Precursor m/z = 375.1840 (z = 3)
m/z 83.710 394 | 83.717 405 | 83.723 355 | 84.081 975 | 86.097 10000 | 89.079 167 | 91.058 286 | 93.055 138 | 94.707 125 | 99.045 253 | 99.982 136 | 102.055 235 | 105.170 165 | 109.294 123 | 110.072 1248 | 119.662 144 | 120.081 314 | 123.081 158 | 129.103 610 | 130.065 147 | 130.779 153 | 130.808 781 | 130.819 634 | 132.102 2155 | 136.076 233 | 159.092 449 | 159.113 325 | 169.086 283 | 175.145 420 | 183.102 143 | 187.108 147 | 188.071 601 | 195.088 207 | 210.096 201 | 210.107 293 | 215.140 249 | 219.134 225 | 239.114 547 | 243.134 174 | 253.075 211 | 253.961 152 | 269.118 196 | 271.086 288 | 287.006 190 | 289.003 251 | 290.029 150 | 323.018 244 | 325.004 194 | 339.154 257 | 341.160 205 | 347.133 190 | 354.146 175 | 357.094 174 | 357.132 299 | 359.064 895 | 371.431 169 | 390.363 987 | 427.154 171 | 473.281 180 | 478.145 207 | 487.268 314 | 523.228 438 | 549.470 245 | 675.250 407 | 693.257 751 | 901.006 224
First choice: THDDSHLVSL (confident, 99%)
PTMs: none
Molecular formula: C47H74N14O18
Theoretical neutral mass: 1122.5306 Da
Error: -0.3 ppm
Matched intensity: 49%
Bonds covered: 4 of 9
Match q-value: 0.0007
Protein match: Echinoderm microtubule-associated protein-like 3 (EML3, Q32P44)
Protein's organism: Homo sapiens
Matched peaks:
- 86.097: Imm-L/I
- 110.072: Imm-H
- 132.102: y1
- 159.113: internal-VS-CO
- 187.108: internal-VS
- 219.134: y2
- 239.114: b2
- 347.133: b6²⁺
- 675.250: b6-H2O
- 693.257: b6

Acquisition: Species of origin: Homo sapiens. Sample conditions: material: leukemic blasts; clinical group: acute myeloid leukemia; extract: MHC class I peptides. The peptides were measured without protease digestion. MS used: Q Exactive HF.